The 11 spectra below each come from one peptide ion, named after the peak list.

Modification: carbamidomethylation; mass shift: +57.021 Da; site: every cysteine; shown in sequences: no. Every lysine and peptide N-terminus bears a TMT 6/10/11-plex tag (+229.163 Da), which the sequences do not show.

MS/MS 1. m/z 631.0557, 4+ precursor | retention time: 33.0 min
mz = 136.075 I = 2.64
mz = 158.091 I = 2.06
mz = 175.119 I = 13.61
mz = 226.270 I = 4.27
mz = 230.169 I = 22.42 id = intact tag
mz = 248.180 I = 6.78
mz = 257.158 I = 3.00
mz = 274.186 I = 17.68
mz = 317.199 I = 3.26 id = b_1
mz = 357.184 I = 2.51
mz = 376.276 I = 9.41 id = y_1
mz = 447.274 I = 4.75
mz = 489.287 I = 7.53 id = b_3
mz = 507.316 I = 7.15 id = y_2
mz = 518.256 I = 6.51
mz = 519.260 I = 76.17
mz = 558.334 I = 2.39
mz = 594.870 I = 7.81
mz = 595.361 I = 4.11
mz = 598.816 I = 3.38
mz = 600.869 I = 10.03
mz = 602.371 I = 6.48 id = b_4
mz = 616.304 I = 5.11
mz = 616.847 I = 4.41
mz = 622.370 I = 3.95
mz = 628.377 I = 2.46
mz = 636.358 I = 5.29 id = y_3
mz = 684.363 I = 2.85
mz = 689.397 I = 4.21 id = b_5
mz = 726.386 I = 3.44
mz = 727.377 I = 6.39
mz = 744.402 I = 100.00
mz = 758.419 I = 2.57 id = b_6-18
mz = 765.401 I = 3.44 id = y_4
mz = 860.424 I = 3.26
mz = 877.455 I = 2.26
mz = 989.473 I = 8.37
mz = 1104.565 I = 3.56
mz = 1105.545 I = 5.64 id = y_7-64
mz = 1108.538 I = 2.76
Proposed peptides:
- SATLSSTESTASEM(ox)QEEMK 90%

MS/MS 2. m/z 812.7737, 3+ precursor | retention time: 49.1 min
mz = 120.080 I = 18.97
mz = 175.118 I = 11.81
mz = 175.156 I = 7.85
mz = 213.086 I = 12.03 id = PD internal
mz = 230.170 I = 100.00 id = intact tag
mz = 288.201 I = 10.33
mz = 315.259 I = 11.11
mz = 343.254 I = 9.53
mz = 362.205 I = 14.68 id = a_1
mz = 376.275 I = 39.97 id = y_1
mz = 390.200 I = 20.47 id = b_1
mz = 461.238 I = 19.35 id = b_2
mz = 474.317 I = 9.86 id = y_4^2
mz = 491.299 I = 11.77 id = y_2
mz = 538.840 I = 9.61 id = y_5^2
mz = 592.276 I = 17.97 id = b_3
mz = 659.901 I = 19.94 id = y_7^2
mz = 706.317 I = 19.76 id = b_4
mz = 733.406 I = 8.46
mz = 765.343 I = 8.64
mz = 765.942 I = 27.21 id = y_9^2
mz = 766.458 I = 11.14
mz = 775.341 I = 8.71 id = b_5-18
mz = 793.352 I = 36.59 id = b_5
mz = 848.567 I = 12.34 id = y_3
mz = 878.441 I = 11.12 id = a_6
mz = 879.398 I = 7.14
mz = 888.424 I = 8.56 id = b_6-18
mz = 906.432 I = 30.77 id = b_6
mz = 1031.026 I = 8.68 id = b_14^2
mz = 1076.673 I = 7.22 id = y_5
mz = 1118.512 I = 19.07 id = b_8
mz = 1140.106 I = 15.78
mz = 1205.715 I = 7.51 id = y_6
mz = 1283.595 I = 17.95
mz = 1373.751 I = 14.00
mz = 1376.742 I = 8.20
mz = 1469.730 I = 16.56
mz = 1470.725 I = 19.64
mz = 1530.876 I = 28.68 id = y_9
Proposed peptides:
- CAMNSLPDIEEVKDK 99%

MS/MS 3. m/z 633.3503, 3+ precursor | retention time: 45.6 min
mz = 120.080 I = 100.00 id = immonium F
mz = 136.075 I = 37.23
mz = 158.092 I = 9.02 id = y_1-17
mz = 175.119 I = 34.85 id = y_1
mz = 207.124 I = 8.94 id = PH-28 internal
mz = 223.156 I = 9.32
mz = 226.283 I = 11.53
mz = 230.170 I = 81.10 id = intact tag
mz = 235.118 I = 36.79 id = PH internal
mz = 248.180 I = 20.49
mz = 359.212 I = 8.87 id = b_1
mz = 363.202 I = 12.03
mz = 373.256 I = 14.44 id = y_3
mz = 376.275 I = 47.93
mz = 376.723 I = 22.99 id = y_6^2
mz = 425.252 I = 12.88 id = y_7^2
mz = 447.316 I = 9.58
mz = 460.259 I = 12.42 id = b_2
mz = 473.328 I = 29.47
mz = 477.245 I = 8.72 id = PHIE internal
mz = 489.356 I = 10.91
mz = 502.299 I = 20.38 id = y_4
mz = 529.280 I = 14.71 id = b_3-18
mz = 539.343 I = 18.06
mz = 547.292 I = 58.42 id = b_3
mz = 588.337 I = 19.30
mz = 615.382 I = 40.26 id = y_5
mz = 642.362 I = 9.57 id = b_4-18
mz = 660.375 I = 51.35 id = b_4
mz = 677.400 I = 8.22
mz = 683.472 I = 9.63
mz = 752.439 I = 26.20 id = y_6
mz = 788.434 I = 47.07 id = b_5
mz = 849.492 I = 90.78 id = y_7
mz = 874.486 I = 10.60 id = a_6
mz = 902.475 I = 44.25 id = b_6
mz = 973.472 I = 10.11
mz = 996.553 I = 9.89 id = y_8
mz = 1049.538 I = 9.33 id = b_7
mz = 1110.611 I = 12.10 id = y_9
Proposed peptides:
- ETSLQNFPHIEVVR 99%

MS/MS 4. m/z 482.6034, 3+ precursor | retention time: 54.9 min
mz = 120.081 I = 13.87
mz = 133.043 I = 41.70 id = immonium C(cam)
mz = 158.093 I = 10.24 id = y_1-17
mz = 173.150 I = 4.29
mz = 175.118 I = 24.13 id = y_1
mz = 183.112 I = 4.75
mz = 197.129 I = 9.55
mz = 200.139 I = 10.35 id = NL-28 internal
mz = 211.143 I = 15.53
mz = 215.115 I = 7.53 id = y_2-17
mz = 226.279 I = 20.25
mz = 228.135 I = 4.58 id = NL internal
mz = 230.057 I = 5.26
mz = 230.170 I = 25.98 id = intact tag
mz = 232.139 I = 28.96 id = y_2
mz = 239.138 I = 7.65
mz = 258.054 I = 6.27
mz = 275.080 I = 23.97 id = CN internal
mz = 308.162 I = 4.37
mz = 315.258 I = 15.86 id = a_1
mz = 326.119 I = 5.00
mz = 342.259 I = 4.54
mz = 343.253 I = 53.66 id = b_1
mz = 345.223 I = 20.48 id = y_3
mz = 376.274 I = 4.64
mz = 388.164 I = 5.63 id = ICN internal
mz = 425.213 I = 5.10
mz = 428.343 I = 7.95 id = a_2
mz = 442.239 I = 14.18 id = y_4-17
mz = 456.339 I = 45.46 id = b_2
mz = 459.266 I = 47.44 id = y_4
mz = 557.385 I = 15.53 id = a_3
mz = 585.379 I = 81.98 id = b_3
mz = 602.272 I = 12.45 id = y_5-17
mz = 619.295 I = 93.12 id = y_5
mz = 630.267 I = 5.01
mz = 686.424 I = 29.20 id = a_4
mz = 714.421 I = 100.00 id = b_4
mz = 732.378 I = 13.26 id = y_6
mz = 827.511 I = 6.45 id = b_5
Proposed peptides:
- LLEEICNLGR 99%

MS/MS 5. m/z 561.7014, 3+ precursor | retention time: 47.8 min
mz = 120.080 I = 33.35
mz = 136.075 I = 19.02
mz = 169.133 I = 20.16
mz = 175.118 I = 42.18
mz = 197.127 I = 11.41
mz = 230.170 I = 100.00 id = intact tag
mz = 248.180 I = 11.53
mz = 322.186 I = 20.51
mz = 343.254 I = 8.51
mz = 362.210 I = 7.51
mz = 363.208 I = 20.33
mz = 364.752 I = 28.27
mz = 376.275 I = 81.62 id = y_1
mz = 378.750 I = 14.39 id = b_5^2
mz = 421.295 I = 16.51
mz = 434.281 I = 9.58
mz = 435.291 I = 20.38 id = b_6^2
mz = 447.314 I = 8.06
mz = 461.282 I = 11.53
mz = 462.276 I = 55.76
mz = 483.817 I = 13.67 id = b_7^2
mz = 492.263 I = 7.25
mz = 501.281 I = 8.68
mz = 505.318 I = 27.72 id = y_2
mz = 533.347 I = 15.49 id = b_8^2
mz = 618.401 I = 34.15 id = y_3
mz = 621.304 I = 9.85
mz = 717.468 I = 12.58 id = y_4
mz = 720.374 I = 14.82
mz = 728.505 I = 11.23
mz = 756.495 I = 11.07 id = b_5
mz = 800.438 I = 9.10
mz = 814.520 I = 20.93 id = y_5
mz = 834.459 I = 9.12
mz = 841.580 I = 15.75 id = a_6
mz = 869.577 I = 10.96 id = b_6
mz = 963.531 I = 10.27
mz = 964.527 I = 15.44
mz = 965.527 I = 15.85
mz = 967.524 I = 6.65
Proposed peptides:
- RLGTVLPVIEK 98%

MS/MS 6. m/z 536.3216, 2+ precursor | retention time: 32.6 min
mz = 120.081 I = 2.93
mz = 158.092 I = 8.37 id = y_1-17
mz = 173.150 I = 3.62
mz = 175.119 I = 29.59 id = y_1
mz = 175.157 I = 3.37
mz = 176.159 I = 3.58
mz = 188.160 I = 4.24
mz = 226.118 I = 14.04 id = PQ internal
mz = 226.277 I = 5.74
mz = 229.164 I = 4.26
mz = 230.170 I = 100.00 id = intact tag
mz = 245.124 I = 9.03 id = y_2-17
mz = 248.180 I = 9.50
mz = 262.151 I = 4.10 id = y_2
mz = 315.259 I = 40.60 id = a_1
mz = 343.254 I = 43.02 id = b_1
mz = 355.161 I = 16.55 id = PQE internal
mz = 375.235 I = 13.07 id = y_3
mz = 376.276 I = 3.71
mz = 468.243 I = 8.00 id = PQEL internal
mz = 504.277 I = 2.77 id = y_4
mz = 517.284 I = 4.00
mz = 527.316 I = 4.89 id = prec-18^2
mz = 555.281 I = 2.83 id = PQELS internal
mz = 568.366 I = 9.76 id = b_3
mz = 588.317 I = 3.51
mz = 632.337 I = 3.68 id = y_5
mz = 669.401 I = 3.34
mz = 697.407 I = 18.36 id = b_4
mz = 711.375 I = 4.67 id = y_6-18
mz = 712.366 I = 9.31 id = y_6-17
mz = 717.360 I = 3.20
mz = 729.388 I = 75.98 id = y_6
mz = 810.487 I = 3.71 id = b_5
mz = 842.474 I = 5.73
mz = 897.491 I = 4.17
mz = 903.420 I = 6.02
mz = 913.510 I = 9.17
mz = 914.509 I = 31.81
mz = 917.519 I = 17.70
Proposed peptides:
- IPQELSR 99%

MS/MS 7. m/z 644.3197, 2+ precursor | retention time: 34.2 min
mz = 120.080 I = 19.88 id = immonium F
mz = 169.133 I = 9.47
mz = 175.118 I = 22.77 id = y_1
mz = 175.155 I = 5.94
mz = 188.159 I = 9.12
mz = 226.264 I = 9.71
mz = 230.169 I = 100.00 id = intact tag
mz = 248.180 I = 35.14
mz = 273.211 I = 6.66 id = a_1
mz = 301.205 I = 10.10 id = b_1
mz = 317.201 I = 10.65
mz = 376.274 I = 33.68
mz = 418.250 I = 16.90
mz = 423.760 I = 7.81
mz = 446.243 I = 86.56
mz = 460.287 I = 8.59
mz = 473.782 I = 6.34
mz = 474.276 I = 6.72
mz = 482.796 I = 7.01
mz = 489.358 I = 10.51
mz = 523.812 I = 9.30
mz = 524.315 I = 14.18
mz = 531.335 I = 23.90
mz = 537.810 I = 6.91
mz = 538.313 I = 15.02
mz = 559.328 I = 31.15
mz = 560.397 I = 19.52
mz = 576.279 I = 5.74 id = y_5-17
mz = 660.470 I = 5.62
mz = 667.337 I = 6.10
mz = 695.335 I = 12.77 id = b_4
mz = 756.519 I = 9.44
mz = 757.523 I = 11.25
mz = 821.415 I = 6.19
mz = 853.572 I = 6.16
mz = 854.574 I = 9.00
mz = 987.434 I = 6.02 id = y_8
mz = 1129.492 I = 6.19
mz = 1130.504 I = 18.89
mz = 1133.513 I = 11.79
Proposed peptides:
- AFSCPSSFR 90%

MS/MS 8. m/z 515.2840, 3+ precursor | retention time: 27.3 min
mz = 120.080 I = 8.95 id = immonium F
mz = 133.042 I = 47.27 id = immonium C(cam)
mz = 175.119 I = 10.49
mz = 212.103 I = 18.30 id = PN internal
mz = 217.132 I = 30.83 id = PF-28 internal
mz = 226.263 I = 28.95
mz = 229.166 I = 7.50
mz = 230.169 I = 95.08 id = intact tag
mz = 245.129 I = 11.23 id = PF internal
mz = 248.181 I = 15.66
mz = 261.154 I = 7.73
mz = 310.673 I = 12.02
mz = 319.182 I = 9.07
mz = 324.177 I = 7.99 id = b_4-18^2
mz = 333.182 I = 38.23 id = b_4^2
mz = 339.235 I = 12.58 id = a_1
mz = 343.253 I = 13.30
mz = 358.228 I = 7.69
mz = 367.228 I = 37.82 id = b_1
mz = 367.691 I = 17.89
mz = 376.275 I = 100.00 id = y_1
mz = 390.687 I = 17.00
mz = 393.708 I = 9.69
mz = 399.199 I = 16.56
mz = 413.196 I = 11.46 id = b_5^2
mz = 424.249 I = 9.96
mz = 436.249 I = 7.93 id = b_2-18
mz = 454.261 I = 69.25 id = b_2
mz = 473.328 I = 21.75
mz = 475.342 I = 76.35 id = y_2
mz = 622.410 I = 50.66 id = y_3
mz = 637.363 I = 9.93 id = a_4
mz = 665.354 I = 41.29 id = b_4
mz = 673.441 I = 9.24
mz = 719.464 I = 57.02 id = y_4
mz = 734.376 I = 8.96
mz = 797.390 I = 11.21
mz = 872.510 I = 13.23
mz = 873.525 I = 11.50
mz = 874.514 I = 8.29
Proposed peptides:
- HSPNCPFVK 99%

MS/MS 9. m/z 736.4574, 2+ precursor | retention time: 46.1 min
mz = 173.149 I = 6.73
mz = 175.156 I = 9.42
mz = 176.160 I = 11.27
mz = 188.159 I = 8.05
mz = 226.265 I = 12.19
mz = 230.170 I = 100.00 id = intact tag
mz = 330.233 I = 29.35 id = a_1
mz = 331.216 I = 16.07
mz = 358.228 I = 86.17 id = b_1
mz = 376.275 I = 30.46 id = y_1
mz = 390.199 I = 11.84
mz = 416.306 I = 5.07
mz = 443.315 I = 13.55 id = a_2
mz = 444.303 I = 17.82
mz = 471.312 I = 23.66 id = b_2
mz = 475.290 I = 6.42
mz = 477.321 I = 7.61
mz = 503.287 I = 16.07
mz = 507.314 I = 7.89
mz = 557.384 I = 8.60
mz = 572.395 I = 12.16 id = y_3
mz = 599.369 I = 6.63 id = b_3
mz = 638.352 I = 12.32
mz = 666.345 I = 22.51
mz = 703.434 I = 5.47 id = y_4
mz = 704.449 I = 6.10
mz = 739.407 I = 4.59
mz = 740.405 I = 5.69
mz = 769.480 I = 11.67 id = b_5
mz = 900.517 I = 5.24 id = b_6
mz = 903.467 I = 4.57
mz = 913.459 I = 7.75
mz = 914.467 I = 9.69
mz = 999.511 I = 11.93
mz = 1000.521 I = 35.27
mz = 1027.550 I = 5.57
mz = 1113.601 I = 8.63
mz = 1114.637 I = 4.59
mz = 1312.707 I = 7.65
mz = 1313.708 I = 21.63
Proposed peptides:
- QLQVAMPVK 99%

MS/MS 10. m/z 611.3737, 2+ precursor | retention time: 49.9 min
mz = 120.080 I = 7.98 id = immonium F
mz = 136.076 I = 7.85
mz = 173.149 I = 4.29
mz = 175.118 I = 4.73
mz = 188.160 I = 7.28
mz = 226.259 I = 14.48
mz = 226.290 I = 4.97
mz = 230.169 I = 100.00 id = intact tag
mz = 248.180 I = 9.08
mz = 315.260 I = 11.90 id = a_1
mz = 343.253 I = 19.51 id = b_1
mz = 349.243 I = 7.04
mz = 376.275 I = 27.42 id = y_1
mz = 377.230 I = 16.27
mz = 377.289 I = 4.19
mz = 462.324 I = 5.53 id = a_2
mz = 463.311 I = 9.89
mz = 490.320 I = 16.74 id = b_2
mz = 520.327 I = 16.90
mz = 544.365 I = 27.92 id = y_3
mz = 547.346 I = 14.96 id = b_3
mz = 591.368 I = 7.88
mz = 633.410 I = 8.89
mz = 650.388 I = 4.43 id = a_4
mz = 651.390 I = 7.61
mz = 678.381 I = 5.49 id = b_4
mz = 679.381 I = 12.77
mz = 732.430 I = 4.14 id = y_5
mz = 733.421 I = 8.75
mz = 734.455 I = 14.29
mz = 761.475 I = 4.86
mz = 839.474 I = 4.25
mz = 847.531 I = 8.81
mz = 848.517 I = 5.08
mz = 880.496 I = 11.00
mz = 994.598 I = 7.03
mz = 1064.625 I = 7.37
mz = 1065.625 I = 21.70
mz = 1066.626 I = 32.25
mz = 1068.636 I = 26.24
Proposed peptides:
- LFGMPAK 98%

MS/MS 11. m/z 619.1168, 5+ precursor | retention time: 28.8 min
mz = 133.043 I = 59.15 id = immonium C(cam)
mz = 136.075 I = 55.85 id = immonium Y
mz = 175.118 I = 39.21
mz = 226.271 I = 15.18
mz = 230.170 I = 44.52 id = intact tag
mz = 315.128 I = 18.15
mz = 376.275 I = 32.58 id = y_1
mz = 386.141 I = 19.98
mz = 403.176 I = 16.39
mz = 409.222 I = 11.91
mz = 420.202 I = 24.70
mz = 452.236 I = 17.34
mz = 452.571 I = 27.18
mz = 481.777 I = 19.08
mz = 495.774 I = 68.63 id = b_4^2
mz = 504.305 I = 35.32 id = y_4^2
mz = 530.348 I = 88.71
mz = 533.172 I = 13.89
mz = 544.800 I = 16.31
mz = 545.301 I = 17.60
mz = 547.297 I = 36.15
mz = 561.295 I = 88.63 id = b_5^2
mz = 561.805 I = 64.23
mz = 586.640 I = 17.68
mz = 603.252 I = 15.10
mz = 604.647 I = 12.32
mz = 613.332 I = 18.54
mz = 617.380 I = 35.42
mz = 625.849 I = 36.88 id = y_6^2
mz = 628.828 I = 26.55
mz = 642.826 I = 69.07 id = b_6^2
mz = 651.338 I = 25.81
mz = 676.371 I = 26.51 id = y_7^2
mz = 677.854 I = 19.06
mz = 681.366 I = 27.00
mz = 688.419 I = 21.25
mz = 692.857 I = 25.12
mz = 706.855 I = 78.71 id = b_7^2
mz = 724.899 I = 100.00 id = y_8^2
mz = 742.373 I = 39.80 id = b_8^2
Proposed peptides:
- KENCMYQACPTQDCNKK 99%

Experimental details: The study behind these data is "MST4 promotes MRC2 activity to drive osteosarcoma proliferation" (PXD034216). The biological source of the sample is Homo sapiens. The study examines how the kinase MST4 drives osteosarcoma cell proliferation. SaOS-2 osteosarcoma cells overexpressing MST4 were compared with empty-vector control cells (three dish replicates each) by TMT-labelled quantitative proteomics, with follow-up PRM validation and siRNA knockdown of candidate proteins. For digestion, trypsin was used. Data were collected with HCD fragmentation on Orbitrap Fusion.